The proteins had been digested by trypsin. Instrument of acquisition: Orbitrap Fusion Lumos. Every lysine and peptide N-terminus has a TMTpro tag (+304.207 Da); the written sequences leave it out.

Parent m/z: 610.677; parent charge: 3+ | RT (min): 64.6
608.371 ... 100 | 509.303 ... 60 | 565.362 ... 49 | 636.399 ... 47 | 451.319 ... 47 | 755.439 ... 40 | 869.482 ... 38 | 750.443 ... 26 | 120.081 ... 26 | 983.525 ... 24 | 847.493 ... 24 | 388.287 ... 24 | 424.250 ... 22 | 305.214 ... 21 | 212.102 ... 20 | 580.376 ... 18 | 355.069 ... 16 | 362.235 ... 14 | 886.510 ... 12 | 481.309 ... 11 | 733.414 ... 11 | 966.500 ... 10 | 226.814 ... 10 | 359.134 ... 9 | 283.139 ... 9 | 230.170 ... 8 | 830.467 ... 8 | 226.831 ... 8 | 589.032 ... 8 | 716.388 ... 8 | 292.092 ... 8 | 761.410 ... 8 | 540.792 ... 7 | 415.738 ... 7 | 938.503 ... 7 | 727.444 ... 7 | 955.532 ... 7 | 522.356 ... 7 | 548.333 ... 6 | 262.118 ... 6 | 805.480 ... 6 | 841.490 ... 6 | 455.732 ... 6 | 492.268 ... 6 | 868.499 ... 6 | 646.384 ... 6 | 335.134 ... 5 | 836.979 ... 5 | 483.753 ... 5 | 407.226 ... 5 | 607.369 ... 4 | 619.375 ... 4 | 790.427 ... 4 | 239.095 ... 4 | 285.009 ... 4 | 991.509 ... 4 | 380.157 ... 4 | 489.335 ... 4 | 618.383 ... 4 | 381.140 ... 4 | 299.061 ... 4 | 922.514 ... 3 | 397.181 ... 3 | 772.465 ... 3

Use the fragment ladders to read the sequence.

Precursor: m/z 610.677; charge: 3+; neutral mass: 1829.009 Da.

Reading the y ions from the C-terminus, with water plus a proton (19.018) as the start:
y1 451.319: +432.301 = K(+304.21)
y2 565.362: +114.043 = N
y3 636.399: +71.037 = A
y4 750.443: +114.044 = N
y5 847.493: +97.050 = P
Last y -> MH+ (whole peptide): 982.52 = unidentified residues

Here is the b series, read from the N-terminus and starting from a proton (1.007):
b1 362.235: +361.228 = G with the terminal +304.21
b2 509.303: +147.068 = F
b3 608.371: +99.068 = V
b4 755.439: +147.068 = F
b5 869.482: +114.043 = N
b6 983.525: +114.043 = N

The matched peptide reads GFVFNNPNANK and has a calculated mass of 1829.008 Da.

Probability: 0.99
Fragment ions: {"y1": 451.319, "y2": 565.362, "y3": 636.399, "y4": 750.443, "y5": 847.493, "y5++": 424.250, "b1": 362.235, "b2": 509.303, "b3": 608.371, "b4": 755.439, "b5": 869.482, "b6": 983.525, "y2-NH3": 548.333, "y3-NH3": 619.375, "y4-NH3": 733.414, "y5-NH3": 830.467, "y5-NH3++": 415.738, "b6-NH3": 966.500, "a2": 481.309, "a3": 580.376, "a4": 727.444, "a5": 841.490, "a6": 955.532, "internal-NP": 212.102, "internal-FN": 262.118, "internal-PNA": 283.139, "internal-NPNA": 397.181, "imm(F)": 120.081, "whole tag": 305.214}